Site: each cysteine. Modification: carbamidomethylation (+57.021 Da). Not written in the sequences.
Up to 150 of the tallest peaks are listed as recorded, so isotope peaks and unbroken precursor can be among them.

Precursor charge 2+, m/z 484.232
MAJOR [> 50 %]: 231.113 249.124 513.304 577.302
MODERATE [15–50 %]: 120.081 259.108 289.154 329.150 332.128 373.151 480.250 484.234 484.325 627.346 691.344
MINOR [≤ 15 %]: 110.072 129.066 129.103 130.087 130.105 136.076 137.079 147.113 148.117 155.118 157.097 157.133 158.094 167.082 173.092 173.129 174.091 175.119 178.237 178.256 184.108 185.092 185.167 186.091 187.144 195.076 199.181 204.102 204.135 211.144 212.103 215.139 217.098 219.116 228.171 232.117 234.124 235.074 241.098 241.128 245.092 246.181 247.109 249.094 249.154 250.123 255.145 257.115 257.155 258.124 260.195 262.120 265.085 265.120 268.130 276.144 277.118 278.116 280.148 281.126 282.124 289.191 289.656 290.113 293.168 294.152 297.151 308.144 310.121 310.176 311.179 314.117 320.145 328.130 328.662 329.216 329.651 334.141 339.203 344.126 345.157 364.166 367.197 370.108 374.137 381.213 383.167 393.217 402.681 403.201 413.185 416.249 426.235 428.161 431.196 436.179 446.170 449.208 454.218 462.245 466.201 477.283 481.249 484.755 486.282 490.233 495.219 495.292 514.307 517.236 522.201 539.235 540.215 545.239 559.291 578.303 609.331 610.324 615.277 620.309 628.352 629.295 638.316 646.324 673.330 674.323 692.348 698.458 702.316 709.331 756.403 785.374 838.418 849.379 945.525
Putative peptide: EFNPSM[+15.9949]VK
ID confidence: 99%
Mods: oxidation on M6
Molecular formula: C42H66N10O14S
Calculated mass: 966.4481 Da
Observed mass: 966.449 Da
Residues the ladder does not order: none
Fragment annotation:
y5 577.302
a2 249.124
y5-CH4SO 513.304
y5²⁺ 289.154
y6 691.344
immonium F 120.081
y6-CH4SO 627.346
y4 480.250
parent²⁺ 484.234
b2-H2O 259.108
int(PSM[+15.9949]) 332.128
b3-H2O 373.151
y1 147.113
int(PSM[+15.9949]V) 431.196
y3 393.217
y4-CH4SO 416.249
y1-H2O 129.103
int(PSM[+15.9949]-H2O) 314.117
int(FN) 262.120
y2 246.181
b2 277.118
y5-H2O 559.291
y5+i 578.303
y1-NH3 130.087
y3-CH4SO 329.216
y6-NH3 674.323
y5-CH4SO+i 514.307
y5-CH4SO²⁺ 257.155
int(M[+15.9949]V) 247.109
int(NPSM[+15.9949]) 446.170
int(PS) 185.092
y6+i 692.348
int(NP) 212.103
int(M[+15.9949]V-CO) 219.116
y7 838.418
int(SM[+15.9949]) 235.074
y6-CH4SO+i 628.352
y4+i 481.249
y5²⁺+i 289.656
y6-H2O 673.330
int(NP-CO) 184.108
y1-H2O+i 130.105
y1+i 148.117
int(PS-H2O) 167.082
int(SM[+15.9949]V) 334.141
int(FN-CO) 234.124
b3-NH3 374.137
int(PS-CO) 157.097
y2-H2O 228.171
y5-H2O²⁺ 280.148

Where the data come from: The sample is from Moorella thermoacetica ATCC 39073. Experimental condition: strain: ATCC 39073. Peptides were produced with trypsin as the protease. The instrument was Orbitrap Fusion Lumos, and the fragmentation method was HCD.